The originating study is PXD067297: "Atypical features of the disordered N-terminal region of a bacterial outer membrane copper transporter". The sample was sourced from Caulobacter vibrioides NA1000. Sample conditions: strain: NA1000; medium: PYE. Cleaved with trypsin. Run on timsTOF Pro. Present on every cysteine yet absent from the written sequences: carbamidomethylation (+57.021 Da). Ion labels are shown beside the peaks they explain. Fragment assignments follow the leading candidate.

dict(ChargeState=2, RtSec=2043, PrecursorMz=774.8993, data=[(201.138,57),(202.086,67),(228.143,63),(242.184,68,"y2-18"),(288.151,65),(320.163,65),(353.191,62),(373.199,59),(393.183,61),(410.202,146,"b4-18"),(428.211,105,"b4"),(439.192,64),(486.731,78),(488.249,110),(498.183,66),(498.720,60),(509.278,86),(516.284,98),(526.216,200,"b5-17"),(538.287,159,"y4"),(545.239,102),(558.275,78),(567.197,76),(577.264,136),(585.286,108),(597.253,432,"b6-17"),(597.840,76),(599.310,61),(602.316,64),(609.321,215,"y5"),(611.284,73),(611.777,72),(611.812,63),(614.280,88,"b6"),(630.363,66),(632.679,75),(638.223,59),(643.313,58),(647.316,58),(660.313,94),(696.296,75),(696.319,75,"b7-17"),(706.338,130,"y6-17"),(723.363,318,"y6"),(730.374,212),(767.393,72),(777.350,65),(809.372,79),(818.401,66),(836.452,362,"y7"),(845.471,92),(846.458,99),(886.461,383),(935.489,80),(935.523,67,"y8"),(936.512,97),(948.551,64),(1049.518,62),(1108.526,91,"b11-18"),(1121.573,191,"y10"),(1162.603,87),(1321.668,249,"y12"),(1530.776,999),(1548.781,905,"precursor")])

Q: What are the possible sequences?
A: QVAEDAVLNAN[+0.9840]YIK
Confidence in the match: high, 95%

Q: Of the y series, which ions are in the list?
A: y4, y5, y6, y7, y8, y10 and y12.